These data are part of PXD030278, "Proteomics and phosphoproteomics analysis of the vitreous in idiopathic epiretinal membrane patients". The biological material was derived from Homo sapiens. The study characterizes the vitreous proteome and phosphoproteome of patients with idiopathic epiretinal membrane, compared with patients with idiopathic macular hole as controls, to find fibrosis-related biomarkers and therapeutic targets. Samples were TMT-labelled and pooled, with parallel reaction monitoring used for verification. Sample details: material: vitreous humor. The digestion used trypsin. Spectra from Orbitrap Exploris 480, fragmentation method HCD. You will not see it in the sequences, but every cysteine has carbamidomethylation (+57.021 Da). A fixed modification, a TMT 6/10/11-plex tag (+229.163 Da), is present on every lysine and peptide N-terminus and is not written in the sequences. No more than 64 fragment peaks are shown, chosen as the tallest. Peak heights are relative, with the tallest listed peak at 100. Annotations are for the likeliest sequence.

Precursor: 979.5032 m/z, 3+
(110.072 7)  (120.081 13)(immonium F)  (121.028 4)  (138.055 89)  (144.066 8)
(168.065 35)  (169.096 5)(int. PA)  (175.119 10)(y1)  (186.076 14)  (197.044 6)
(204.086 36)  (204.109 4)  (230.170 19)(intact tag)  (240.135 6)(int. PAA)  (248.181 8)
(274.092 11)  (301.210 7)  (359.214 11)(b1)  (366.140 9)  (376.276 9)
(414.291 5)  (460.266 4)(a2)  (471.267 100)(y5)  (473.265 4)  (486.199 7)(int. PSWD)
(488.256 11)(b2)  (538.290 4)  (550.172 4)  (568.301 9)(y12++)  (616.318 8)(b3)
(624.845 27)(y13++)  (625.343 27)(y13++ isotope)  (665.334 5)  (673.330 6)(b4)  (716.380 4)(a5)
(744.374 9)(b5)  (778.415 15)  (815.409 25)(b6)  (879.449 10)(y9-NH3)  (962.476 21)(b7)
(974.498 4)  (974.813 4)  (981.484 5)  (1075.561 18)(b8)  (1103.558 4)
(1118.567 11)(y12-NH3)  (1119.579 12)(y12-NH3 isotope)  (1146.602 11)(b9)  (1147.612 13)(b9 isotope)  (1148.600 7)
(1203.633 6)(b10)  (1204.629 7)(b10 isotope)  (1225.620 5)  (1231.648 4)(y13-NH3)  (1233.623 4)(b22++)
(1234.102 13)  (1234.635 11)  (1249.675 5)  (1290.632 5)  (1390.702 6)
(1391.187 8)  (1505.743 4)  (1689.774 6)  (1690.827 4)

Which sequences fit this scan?
- EEQGAAFLAGPSWDLPAAPGRDPAAGR (0.99)

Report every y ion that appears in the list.
y1, y5, y12 and y13.

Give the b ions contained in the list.
b1, b2, b3, b4, b5, b6, b7, b8, b9, b10 and b22.

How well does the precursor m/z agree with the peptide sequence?
Calculated m/z: 979.4999; error: +3.3 ppm.